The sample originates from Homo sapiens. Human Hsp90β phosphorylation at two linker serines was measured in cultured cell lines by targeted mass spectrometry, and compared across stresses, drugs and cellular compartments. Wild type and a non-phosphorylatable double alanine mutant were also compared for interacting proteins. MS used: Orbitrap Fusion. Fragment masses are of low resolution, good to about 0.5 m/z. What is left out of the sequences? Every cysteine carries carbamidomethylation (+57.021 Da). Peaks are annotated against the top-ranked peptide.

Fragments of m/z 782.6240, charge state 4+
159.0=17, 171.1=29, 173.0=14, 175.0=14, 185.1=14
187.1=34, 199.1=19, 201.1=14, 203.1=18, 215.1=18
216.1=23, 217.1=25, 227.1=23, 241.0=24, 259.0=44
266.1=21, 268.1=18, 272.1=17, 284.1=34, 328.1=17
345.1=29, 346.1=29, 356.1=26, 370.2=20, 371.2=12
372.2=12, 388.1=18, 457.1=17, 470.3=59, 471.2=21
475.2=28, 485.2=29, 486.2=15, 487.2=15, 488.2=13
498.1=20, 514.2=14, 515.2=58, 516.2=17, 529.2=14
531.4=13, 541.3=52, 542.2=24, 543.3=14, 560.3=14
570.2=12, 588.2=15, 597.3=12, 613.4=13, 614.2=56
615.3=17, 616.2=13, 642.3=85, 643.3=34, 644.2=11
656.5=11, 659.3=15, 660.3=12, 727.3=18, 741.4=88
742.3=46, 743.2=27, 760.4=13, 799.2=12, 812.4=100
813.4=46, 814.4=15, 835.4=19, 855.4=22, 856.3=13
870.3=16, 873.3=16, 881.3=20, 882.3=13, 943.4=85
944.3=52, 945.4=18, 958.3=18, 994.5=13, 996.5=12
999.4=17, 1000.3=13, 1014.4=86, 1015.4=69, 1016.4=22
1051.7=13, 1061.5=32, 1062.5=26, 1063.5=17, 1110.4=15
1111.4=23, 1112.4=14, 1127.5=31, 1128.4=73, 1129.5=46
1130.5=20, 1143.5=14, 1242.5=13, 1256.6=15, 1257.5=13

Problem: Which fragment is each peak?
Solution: 284.1 is y2, 470.3 is y3, 541.3 is y4, 642.3 is y5, 741.4 is y6, 812.4 is y7, 943.4 is y8, 1014.4 is y9, 1127.5 is y10, 1256.6 is y11, 171.1 is b2, 272.1 is b3, 515.2 is b5, 870.3 is b8, 999.4 is b9, 1128.4 is b10, 266.1 is y2-H2O, 996.5 is y9-H2O, 498.1 is b5-NH3, 1111.4 is b10-NH3, 159.0 is imm W, 471.2 is y3 M+1, 516.2 is b5 M+1, 542.2 is y4 M+1, 643.3 is y5 M+1, 742.3 is y6 M+1, 813.4 is y7 M+1, 944.3 is y8 M+1, 1015.4 is y9 M+1, 1112.4 is b10-NH3 M+1, 1129.5 is b10 M+1, 1257.5 is y11 M+1

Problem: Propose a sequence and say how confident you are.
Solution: AVTNEPEEEELATLSEEEIAMAVTAWEK(+8)
Confidence in the match: 0.99
Alternatives: none in contention

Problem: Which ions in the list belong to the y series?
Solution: y2, y3, y4, y5, y6, y7, y8, y9, y10 and y11.